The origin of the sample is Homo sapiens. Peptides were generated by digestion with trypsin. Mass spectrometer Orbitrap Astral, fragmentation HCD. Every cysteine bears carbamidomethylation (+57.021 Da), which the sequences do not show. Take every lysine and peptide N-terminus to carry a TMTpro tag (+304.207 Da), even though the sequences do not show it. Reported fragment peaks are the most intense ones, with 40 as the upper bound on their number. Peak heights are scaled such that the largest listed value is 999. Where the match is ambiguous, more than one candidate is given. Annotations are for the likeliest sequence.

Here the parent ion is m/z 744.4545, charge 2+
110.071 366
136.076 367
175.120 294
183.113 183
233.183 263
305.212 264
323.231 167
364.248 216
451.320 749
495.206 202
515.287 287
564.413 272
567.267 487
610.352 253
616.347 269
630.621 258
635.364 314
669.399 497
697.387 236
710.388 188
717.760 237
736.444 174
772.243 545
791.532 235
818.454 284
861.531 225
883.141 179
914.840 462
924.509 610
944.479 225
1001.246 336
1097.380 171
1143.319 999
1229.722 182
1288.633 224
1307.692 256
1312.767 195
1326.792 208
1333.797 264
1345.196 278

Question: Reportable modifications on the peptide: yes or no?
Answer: No, none to report.

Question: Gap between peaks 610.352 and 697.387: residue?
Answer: Observed 87.035, residue mass 87.032, matched to serine (S).

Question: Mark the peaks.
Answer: 451.320 -> y1 +K, 564.413 -> y2 +I, 791.532 -> y4 +LN, 610.352 -> b3 +SFA, 697.387 -> b4 +S, 924.509 -> b6 +LN, 861.531 -> y5-NH3, 364.248 -> a1, 305.212 -> cleaved tag

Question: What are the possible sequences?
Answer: SFASLNIK
Match confidence: probable, 95%

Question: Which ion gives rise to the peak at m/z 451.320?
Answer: For m/z 451.320, the assignment is y1: the last residue (K), charge 1+.

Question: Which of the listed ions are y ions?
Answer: y1, y2 and y4.

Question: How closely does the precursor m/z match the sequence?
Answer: Error in ppm: -4.0 (calculated m/z 744.4575).